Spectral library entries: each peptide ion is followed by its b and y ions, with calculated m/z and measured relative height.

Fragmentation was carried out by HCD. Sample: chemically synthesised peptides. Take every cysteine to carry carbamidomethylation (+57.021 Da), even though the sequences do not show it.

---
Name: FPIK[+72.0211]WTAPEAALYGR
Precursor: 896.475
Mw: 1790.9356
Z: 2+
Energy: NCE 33
peaks:
- [175.12, 0.084, "y1"]
- [232.14, 0.039, "y2"]
- [245.13, 0.288, "b2"]
- [358.21, 0.099, "b3"]
- [395.20, 0.040, "y3"]
- [508.29, 0.064, "y4"]
- [558.33, 0.284, "b4"]
- [579.32, 0.039, "y5"]
- [650.36, 0.107, "y6"]
- [699.38, 0.016, "b12(2+)"]
- [717.87, 0.010, "y12(2+)"]
- [744.41, 0.058, "b5"]
- [779.40, 0.027, "y7"]
- [822.94, 0.052, "y14(2+)"]
- [845.46, 0.025, "b6"]
- [876.46, 0.703, "y8"]
- [916.49, 0.032, "b7"]
- [947.49, 0.417, "y9"]
- [1048.54, 0.821, "y10"]
- [1234.62, 1.000, "y11"]
- [1434.74, 0.453, "y12"]
- [1547.82, 0.192, "y13"]

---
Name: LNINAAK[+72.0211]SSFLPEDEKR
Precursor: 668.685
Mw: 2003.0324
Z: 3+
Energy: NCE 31
peaks:
- [175.12, 0.429, "y1"]
- [228.13, 0.834, "b2"]
- [274.15, 0.051, "y4(2+)"]
- [303.21, 0.048, "y2"]
- [341.22, 0.065, "b3"]
- [387.19, 0.376, "y6(2+)"]
- [399.23, 0.058, "b7(2+)"]
- [432.26, 0.116, "y3"]
- [455.26, 0.017, "b4"]
- [526.30, 0.060, "b5"]
- [547.28, 0.128, "y4"]
- [597.34, 0.011, "b6"]
- [604.30, 0.021, "y10(2+)"]
- [676.33, 0.078, "y5"]
- [704.36, 0.156, "y11(2+)"]
- [739.88, 0.116, "y12(2+)"]
- [773.38, 1.000, "y6"]
- [775.40, 0.403, "y13(2+)"]
- [797.45, 0.037, "b7"]
- [832.42, 0.176, "y14(2+)"]
- [851.42, 0.044, "b15(2+)"]
- [884.48, 0.097, "b8"]
- [886.46, 0.218, "y7"]
- [888.96, 0.109, "y15(2+)"]
- [915.47, 0.019, "b16(2+)"]
- [971.52, 0.019, "b9"]
- [1033.53, 0.268, "y8"]
- [1120.56, 0.129, "y9"]
- [1207.60, 0.139, "y10"]
- [1478.75, 0.008, "y12"]

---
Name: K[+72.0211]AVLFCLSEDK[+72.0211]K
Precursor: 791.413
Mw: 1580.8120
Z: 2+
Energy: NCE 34
peaks:
- [147.11, 0.145, "y1"]
- [272.16, 0.609, "b2"]
- [347.23, 0.395, "y2"]
- [371.23, 1.000, "b3"]
- [462.26, 0.154, "y3"]
- [484.31, 0.101, "b4"]
- [591.30, 0.127, "y4"]
- [631.38, 0.022, "b5"]
- [678.33, 0.253, "y5"]
- [791.41, 0.029, "b6"]

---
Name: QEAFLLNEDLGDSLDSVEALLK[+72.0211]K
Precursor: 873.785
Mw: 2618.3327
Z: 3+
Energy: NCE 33
peaks:
- [147.11, 0.179, "y1"]
- [329.15, 0.299, "b3"]
- [347.23, 1.000, "y2"]
- [460.31, 0.586, "y3"]
- [476.21, 0.320, "b4"]
- [573.40, 0.334, "y4"]
- [589.30, 0.386, "b5"]
- [644.43, 0.302, "y5"]
- [702.38, 0.320, "b6"]
- [773.48, 0.628, "y6"]
- [872.55, 0.391, "y7"]
- [945.47, 0.256, "b8"]
- [959.58, 0.606, "y8"]
- [1060.49, 0.282, "b9"]
- [1074.60, 0.896, "y9"]
- [1187.69, 0.257, "y10"]
- [1446.77, 0.409, "y13"]

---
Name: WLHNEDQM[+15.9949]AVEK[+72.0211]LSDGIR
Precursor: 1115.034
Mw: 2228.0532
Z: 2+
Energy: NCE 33
peaks:
- [175.12, 0.395, "y1"]
- [345.22, 1.000, "y3"]
- [437.23, 0.625, "b3"]
- [460.25, 0.082, "y4"]
- [547.28, 0.271, "y5"]
- [551.27, 0.085, "b4"]
- [660.37, 0.233, "y6"]
- [680.32, 0.105, "b5"]
- [795.34, 0.145, "b6"]
- [860.48, 0.220, "y7"]
- [923.40, 0.105, "b7"]
- [965.45, 0.352, "y16(2+)"]
- [989.53, 0.377, "y8"]
- [1027.98, 0.054, "b17(2+)"]
- [1070.44, 0.050, "b8"]
- [1088.59, 0.186, "y9"]
- [1141.47, 0.044, "b9"]
- [1159.63, 0.318, "y10"]
- [1306.67, 0.041, "y11"]
- [1369.58, 0.040, "b11"]
- [1434.73, 0.081, "y12"]
- [1549.75, 0.080, "y13"]
- [1678.80, 0.079, "y14"]
- [1792.84, 0.091, "y15"]